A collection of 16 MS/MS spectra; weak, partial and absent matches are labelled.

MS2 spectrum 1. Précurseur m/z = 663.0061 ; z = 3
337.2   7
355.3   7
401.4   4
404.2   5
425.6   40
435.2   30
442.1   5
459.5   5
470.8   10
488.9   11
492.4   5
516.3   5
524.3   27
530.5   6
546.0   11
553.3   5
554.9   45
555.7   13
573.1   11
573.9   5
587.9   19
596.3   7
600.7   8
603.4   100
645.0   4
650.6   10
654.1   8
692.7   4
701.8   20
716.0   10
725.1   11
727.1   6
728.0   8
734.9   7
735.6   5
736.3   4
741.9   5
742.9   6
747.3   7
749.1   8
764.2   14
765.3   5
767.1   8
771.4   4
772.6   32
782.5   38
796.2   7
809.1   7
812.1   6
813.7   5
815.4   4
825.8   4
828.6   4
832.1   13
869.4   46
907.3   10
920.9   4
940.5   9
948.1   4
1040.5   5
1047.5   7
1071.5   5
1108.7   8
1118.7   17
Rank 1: VPAVSVSAAPPAAPLS(ph)PYGR
Probability correct: 0.80
Also possible: VPAVSVSAAPPAAPLSPY(ph)GR (confidence 0.05)
Assignments (best match): y7^2 at 435.2; y8^2 at 470.8; b11^2 at 488.9; y4 at 492.4; b12^2 at 524.3; y10-H2O^2 at 546.0; b6 at 553.3; y10^2 at 554.9; y11^2 at 603.4; y7-H3PO4 at 771.4; y6 at 772.6; b9 at 782.5; y7 at 869.4; b19^2 at 907.3; y8 at 940.5; y10 at 1108.7; b13 at 1118.7

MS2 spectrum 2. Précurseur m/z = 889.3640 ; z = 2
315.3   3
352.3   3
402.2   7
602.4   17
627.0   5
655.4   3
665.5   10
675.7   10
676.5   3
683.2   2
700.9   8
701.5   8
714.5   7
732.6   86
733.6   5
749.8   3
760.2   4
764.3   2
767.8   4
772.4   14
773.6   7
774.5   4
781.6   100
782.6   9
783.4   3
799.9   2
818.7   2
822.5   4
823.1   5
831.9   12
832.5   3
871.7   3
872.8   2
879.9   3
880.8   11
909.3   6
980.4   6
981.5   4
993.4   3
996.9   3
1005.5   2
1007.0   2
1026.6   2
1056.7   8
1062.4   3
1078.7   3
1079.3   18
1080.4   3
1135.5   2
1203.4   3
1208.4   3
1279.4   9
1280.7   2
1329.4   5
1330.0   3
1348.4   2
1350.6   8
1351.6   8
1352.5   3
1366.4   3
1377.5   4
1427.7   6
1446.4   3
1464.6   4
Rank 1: SEPGGPPYGYGYGS(ph)PGR
Probability correct: 0.99
Order taken from the database: S1-E2, P6-Y8, G9-Y10, Y12-R17
Assignments: y12^2 at 675.7; y15-H3PO4^2 or y14^2 at 732.6; y15-H2O^2 at 772.4; y15^2 at 781.6; y9 at 993.4; b10 at 1005.5; b11 at 1062.4; y12 at 1350.6; b14-H3PO4 at 1351.6; b14-H3PO4+i at 1352.5; y14 at 1464.6

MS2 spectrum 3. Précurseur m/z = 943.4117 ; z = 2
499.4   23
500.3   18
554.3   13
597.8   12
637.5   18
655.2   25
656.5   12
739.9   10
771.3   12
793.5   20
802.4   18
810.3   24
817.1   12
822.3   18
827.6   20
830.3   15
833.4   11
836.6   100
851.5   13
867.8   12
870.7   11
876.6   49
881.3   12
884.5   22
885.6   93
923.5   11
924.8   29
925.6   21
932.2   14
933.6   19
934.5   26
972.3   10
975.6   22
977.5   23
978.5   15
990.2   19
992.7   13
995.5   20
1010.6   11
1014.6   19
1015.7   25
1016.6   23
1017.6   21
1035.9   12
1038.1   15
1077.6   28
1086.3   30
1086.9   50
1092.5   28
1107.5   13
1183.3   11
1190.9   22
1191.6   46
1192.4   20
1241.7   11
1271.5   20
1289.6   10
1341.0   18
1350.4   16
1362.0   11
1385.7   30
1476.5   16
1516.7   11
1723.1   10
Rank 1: LAGAGGSLS(ph)PGGAGSS(ph)PGGLR
Probability correct: 0.75
Also possible: LAGAGGSLS(ph)PGGAGS(ph)SPGGLR (confidence 0.10); LAGAGGS(ph)LSPGGAGSS(ph)PGGLR (confidence 0.10)
Assignments (best match): y5 at 499.4; y7-H3PO4 at 655.2; b10-H3PO4 at 793.5; y8 at 810.3; y19^2 at 851.5; y9 at 881.3; parent-H2O^2 at 934.5; y11-H2O or a12 at 977.5; y11 at 995.5; y12 at 1092.5; b16-H3PO4 at 1289.6; y16 at 1516.7

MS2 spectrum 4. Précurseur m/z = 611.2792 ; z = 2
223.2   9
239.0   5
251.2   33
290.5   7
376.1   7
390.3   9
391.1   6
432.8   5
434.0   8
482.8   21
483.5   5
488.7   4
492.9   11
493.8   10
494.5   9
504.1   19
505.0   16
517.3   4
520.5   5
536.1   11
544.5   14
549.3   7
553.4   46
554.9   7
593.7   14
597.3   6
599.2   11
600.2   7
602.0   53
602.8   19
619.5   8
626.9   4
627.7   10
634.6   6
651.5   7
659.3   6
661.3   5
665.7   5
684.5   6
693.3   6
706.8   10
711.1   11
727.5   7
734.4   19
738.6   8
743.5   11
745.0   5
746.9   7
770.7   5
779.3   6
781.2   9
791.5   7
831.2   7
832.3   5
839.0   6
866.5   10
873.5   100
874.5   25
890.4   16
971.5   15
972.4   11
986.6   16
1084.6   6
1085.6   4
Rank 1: HLGLS(ph)EDGVSK
Probability correct: 0.99
Order taken from the database: G3-D7, G8-K11
Assignments: a2 at 223.2; b2 at 251.2; y4 at 390.3; parent-H2O^2 at 602.0; b6-H3PO4 at 619.5; b7-H3PO4 at 734.4; b8-H3PO4 at 791.5; y9-H3PO4 at 873.5; y9-H3PO4+i at 874.5; b9-H3PO4 at 890.4; y9 at 971.5; y9+i at 972.4; y10-H3PO4 at 986.6; y10 at 1084.6; y10+i at 1085.6

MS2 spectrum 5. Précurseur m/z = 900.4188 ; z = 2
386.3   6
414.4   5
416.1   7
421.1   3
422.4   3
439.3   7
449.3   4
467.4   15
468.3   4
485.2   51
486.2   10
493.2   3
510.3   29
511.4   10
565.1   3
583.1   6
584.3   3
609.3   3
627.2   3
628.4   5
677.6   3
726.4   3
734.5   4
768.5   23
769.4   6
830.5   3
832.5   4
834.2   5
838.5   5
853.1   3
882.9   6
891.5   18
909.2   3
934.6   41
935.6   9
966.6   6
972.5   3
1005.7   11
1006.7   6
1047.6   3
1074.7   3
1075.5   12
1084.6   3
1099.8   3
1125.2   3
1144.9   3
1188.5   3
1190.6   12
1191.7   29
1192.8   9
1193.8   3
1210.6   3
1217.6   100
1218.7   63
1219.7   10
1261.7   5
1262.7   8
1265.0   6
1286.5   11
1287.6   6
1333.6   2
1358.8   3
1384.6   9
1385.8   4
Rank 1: S(ph)GSTAVPDAPPGAPVPGSR
Probability correct: 0.70
Also possible: SGS(ph)TAVPDAPPGAPVPGSR (confidence 0.10); SGST(ph)AVPDAPPGAPVPGSR (confidence 0.10)
Assignments (best match): b5-H3PO4 at 386.3; y4 at 416.1; b6-H3PO4 at 485.2; b6-H3PO4+i at 486.2; b6-H2O at 565.1; b6 at 583.1; y13^2 at 609.3; b9-H3PO4 at 768.5; b9-H3PO4+i at 769.4; parent-H2O^2 at 891.5; y10 at 934.6; y10+i at 935.6; y11 at 1005.7; y11+i at 1006.7; b13 at 1188.5; y13 at 1217.6; y13+i at 1218.7; b15-H3PO4 at 1286.5; b15-H3PO4+i at 1287.6; b15 at 1384.6; b15+i at 1385.8

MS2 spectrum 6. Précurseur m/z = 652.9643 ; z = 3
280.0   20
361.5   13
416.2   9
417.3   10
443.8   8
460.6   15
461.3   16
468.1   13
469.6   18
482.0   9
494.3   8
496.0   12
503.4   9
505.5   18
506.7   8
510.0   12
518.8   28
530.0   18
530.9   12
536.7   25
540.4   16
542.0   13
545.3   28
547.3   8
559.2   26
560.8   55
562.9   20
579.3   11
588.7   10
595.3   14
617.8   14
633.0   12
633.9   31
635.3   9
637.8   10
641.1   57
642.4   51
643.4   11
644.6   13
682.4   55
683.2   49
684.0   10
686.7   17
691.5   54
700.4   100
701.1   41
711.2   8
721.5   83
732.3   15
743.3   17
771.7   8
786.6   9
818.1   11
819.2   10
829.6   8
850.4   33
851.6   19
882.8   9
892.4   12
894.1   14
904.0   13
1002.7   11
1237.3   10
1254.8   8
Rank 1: S(ph)PSSRPATTAAEYPSAQR
Probability correct: 0.65
Also possible: SPSSRPAT(ph)TAAEYPSAQR (confidence 0.15); SPS(ph)SRPATTAAEYPSAQR (confidence 0.05); SPSSRPATT(ph)AAEYPSAQR (confidence 0.05)
Assignments (best match): y4 at 461.3; b11-H3PO4^2 at 505.5; b10-H2O^2 at 510.0; b10^2 at 518.8; y5-H2O at 540.4; b11-H2O^2 at 545.3; y10^2 at 547.3; b5 at 595.3; b13-H2O^2 at 691.5; b13^2 at 700.4; y6 at 721.5; y7 at 850.4; y7+i at 851.6

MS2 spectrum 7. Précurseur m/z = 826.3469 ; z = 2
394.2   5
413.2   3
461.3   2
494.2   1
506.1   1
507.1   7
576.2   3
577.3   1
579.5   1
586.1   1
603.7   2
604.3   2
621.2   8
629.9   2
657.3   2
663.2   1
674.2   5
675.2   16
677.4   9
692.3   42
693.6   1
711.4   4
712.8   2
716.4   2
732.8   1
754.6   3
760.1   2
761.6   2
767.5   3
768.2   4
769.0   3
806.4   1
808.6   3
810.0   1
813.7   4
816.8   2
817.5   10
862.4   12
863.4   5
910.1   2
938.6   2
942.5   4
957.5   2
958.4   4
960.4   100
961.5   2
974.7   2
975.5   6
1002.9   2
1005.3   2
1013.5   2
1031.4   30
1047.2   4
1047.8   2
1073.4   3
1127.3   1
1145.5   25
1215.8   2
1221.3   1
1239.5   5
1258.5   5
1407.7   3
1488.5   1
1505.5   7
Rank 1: DDYLNAPGETYS(ph)VK
Probability correct: 0.98
Order taken from the database: P7-E9, S12-V13
Assignments: b3 at 394.2; y3 at 413.2; b4 at 507.1; y4 at 576.2; y4+i at 577.3; b5-NH3 at 604.3; b5 at 621.2; y11^2 at 629.9; b6-H2O at 674.2; b6-NH3 at 675.2; y5 at 677.4; b6 at 692.3; y12^2 at 711.4; y13^2 at 769.0; parent-H2O^2 at 817.5; y8-H3PO4 at 862.4; y8-H2O at 942.5; b9-NH3 at 958.4; y8 at 960.4; y8+i at 961.5; b9 at 975.5; y9 at 1031.4; y10 at 1145.5; b11 at 1239.5; y11 at 1258.5; b13-H3PO4 at 1407.7; b13 at 1505.5

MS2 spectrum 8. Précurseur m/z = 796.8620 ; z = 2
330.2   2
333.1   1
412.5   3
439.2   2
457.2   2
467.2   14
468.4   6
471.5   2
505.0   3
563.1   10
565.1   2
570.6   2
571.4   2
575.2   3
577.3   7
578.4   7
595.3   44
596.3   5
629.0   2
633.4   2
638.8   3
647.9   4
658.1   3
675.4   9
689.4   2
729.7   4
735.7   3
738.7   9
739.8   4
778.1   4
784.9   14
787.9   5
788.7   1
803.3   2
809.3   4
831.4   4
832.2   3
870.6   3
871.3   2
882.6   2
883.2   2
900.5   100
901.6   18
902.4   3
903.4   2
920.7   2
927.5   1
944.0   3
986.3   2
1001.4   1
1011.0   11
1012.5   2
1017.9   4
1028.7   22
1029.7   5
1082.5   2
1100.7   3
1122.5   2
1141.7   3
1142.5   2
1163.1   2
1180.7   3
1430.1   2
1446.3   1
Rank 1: GGS(ph)GLLQPGGGGGGGATGR
Probability correct: 0.90
Order taken from the database: G1-L5, P8-G12, G13-R19
Assignments: b6-H3PO4 at 467.2; y14^2 at 571.4; y7 at 575.2; b7-H3PO4 at 595.3; b7-H3PO4+i at 596.3; b7-H2O at 675.4; parent-H2O^2 at 787.9; y12-H2O at 882.6; y12 at 900.5; y12+i at 901.6; y13 at 1028.7; y13+i at 1029.7; y14 at 1141.7; y14+i at 1142.5

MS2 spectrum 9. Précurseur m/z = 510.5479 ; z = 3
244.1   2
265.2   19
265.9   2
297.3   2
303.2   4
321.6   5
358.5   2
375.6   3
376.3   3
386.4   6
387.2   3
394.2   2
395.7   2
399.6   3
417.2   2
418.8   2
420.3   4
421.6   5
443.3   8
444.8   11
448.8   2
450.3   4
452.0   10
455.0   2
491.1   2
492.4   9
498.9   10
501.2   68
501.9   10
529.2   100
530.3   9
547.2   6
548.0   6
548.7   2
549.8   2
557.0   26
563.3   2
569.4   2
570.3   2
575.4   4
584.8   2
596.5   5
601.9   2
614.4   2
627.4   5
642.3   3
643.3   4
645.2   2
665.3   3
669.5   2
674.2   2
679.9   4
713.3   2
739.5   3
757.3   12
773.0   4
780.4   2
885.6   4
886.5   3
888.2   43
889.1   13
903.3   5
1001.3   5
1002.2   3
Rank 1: S(ph)TSM(ox)AAQDLPEQR
Probability correct: 0.60
Also possible: STS(ph)M(ox)AAQDLPEQR (confidence 0.20); ST(ph)SM(ox)AAQDLPEQR (confidence 0.10)
Assignments (best match): y4^2 at 265.2; y2 at 303.2; b8-H3PO4^2 at 395.7; y7^2 at 443.3; b8^2 at 444.8; b9-H3PO4^2 at 452.0; b9-H2O^2 at 492.4; b9^2 at 501.2; y4 at 529.2; y4+i at 530.3; b6-H3PO4 at 547.2; y5 at 642.3; b6 at 645.2; y6 at 757.3; b8 at 888.2; b8+i at 889.1; b9-H3PO4 at 903.3; b9 at 1001.3; b9+i at 1002.2

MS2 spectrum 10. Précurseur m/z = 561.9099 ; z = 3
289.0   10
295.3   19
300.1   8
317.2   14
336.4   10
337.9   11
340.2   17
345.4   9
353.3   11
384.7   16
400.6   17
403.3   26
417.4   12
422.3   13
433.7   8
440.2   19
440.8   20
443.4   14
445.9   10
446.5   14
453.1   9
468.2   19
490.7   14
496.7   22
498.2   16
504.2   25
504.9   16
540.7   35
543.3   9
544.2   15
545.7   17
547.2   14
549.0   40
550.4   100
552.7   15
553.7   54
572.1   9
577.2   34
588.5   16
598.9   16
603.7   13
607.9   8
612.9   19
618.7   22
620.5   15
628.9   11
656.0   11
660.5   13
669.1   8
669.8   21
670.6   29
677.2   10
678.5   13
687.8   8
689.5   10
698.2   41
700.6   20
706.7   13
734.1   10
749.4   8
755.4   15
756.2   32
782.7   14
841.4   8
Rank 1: AQS(ph)PLTAEM(ox)AGAGGGGGR
Probability correct: 0.85
Also possible: AQSPLT(ph)AEM(ox)AGAGGGGGR (confidence 0.05)
Order taken from the database: A1-A7, E8-A10, G11-A12
Assignments (best match): y3 at 289.0; y5 at 403.3; y11^2 at 468.2; b10^2 at 549.0; b5 or b11^2 at 577.2; y8 at 588.5; b12^2 at 612.9; b14^2 at 669.8; b15^2 at 698.2; b7 at 749.4; b17^2 at 755.4

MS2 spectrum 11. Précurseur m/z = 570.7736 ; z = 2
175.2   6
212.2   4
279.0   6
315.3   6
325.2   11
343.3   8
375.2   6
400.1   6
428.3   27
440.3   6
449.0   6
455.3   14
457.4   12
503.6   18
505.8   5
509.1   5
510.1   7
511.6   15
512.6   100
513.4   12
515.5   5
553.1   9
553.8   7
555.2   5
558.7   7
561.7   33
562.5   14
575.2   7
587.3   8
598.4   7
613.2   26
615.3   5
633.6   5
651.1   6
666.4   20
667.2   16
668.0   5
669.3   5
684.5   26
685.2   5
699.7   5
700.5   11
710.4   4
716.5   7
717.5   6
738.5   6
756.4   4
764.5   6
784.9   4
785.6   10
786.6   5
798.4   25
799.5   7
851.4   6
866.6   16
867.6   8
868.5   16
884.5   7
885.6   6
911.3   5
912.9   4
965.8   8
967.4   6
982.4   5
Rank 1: ASALNASAS(ph)LR
Probability correct: 0.90
Also possible: ASALNAS(ph)ASLR (confidence 0.10)
Order taken from the database: A1-L4, S9-L10
Assignments (best match): y1 at 175.2; b3-H2O at 212.2; a4 at 315.3; b4-H2O at 325.2; b4 at 343.3; y4-H3PO4 at 428.3; b5-NH3 at 440.3; y3 at 455.3; b5 at 457.4; y5-H3PO4 at 515.5; parent-H2O^2 at 561.7; b7-NH3 at 598.4; y5 at 613.2; b7 at 615.3; y6-H2O at 666.4; b8-NH3 at 669.3; y6 at 684.5; y7-H3PO4 at 700.5; y7 at 798.4; y7+i at 799.5; b10-H3PO4 at 868.5; y9-H3PO4 at 884.5

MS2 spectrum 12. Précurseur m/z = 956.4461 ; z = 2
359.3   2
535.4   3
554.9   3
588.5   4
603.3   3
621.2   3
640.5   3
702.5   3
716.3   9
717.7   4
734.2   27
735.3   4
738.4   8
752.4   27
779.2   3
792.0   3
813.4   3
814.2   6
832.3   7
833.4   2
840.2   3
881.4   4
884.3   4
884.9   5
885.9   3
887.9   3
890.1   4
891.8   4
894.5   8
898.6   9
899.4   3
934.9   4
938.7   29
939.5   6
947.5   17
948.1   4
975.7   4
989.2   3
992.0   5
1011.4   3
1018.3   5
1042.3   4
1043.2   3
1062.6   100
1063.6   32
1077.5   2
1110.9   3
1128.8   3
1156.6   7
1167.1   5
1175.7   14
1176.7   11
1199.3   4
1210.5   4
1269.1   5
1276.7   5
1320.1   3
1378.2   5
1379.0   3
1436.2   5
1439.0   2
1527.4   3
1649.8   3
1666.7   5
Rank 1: S(ph)FYGTTLPAGVESYLAR
Probability correct: 0.95
Order taken from the database: S1-T5, P8-A9, G10-V11, E12-Y14, A16-R17
Assignments: y3 at 359.3; y11^2 at 588.5; y6 at 738.4; b7-H3PO4 at 752.4; b7-H2O at 832.3; b7-H2O+i at 833.4; y8 at 894.5; b9 at 1018.3; y10 at 1062.6; y10+i at 1063.6; b11-H2O at 1156.6; y11 at 1175.7; y11+i at 1176.7; y12 at 1276.7; b15 at 1666.7

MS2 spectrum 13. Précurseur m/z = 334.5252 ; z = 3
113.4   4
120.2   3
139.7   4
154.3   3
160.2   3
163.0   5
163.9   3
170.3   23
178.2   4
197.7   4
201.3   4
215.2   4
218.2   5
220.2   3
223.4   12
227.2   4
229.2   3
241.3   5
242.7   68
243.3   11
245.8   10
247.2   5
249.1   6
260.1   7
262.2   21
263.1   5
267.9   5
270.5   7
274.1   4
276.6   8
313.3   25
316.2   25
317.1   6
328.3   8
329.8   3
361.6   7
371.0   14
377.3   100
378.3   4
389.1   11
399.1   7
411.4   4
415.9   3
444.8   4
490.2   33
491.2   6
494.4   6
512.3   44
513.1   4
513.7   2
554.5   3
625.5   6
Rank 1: LREIIDDK
Probability correct: 0.99
Order taken from the database: R2-I4, D7-K8
Assignments: y4^2 at 245.8; y2 at 262.2; b5^2 at 313.3; b6^2 at 371.0; y3 at 377.3; y3+i at 378.3; y7^2 at 444.8; y4 at 490.2; y4+i at 491.2; b4 at 512.3; b4+i at 513.1; b5 at 625.5

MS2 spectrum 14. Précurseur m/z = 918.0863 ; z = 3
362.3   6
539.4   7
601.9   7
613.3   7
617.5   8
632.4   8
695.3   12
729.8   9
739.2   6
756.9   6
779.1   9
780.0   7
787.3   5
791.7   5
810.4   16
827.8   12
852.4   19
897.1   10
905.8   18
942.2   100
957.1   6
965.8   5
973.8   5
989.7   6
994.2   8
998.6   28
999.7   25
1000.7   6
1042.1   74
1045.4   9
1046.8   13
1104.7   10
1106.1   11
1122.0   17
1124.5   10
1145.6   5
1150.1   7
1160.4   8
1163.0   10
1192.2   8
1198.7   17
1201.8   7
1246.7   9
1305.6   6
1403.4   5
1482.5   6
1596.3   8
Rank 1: GVSLAELSLIDPATIDSERS(ph)S(ph)FER
Probability correct: 0.20
Also possible: GVSLAELSLIDPAT(ph)IDSERSS(ph)FER (confidence 0.15); GVSLAELSLIDPAT(ph)IDSERS(ph)SFER (confidence 0.15); GVSLAELSLIDPATIDS(ph)ERSS(ph)FER (confidence 0.15)
Assignments (best match): b6-H2O at 539.4; y17^3 or y11-H3PO4^2 at 695.3; y12^2 or y13-H3PO4^2 at 779.1; y13^2 at 827.8; b9-H2O at 852.4; y15^2 at 942.2; y16^2 at 998.6; y17^2 at 1042.1; y19^2 at 1163.0; y20^2 at 1198.7

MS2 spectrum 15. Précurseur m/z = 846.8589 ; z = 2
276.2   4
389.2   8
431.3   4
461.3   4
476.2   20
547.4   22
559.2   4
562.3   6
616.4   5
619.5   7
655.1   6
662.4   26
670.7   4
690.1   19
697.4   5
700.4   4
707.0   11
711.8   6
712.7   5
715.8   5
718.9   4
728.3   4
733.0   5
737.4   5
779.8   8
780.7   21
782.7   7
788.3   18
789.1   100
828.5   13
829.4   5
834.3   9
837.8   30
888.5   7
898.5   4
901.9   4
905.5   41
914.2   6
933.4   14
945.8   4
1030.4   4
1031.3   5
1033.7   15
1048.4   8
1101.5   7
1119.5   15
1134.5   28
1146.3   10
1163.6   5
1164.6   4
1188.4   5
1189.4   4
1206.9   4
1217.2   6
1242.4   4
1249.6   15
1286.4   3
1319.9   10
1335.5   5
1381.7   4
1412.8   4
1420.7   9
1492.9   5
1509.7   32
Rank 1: LS(ph)YDTQNEDASLTR
Probability correct: 0.99
Order taken from the database: L1-S2, N7-E8, T13-R14
Assignments: y2 at 276.2; y3 at 389.2; b4-H3PO4 at 461.3; y4 at 476.2; y5 at 547.4; b4 at 559.2; b5-H3PO4 at 562.3; y6 at 662.4; b6-H3PO4 at 690.1; y12^2 at 707.0; b6 at 788.3; parent-H2O^2 at 837.8; y8-NH3 at 888.5; y8 at 905.5; b8-H3PO4 at 933.4; b8 at 1031.3; y9 at 1033.7; b9-H3PO4 at 1048.4; b10-H3PO4 at 1119.5; y10 at 1134.5; b9 at 1146.3; y11 at 1249.6; b11-H2O at 1286.4; b12-H3PO4 at 1319.9; y12 at 1412.8; b13-H3PO4 at 1420.7

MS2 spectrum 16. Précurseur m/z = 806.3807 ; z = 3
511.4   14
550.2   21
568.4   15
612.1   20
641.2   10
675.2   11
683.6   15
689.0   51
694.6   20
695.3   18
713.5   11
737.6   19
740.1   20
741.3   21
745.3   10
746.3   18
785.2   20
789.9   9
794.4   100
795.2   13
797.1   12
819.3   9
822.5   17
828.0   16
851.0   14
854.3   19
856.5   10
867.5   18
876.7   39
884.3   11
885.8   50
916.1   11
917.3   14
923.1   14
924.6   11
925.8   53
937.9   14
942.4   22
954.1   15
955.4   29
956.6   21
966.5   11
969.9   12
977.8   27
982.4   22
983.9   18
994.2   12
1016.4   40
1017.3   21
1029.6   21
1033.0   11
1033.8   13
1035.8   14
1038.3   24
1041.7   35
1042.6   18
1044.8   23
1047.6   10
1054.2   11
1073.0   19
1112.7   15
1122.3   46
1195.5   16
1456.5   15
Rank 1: QLTPAPDVGNDSPAVAQDS(ph)SVIR
Probability correct: 0.60
Also possible: QLTPAPDVGNDSPAVAQDSS(ph)VIR (confidence 0.30)
Assignments (best match): b5 at 511.4; y11^2 at 612.1; y5 at 641.2; a8 at 794.4; b8 at 822.5; y17-H3PO4^2 at 856.5; y7 at 884.3; y18^2 at 954.1; y8 at 955.4; b20^2 or b21-H3PO4^2 at 1016.4; y20^2 at 1038.3; b22-H3PO4^2 at 1073.0; b22^2 at 1122.3; b12 at 1195.5

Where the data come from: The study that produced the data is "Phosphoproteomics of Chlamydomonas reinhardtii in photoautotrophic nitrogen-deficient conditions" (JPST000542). The study asks which phosphorylation events depend on the kinase TAR1 in Chlamydomonas reinhardtii under photoautotrophic nitrogen-deficient conditions with air containing 5% CO2. Wild type, the tar1-1 mutant and a third line (C1, probably a complemented line) were sampled at 0, 0.5 and 6 h, with four replicates each, for phosphoproteomics. Phosphopeptide-enriched digests of Chlamydomonas cells analysed by LC-MS/MS on an LTQ Orbitrap. Proteolysis was carried out with trypsin. Analysis was carried out on LTQ Orbitrap. MS2 resolution: low (0.5 m/z tolerance).